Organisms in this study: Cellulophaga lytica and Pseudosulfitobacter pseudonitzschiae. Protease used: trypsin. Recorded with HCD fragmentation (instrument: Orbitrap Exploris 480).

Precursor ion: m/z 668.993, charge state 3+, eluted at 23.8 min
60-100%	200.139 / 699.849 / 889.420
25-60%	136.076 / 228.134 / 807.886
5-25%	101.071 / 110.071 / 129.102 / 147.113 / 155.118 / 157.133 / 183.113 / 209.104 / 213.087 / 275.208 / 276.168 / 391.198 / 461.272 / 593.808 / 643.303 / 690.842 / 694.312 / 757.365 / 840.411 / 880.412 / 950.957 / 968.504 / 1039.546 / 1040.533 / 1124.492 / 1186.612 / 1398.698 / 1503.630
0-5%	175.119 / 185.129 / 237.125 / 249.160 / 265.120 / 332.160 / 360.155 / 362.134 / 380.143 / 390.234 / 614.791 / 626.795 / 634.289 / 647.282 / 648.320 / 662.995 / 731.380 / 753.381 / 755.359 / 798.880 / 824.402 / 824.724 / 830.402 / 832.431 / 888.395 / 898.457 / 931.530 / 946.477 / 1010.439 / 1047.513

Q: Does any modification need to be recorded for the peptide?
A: Nope.

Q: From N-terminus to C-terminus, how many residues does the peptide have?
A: 17 residues.

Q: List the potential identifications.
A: NLYTDPDFAKSYEADKK (0.99)

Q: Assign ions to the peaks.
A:
129.102	y1-H2O
136.076	imm. Y
147.113	y1
200.139	a2
213.087	internal DP
228.134	b2
237.125	internal YT-CO
265.120	internal YT
275.208	y2
360.155	internal PDF
362.134	internal YTD-H2O
380.143	internal YTD
390.234	y3
391.198	b3
461.272	y4
593.808	y10 2+
626.795	b11 2+
690.842	y12-H2O 2+
699.849	y12 2+
753.381	y6
757.365	y13 2+
798.880	y14-H2O 2+
807.886	y14 2+
840.411	y7
880.412	y15-H2O 2+
889.420	y15 2+
968.504	y8
1039.546	y9
1186.612	y10
1398.698	y12

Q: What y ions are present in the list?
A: y1, y2, y3, y4, y6, y7, y8, y9, y10, y12, y13, y14 and y15.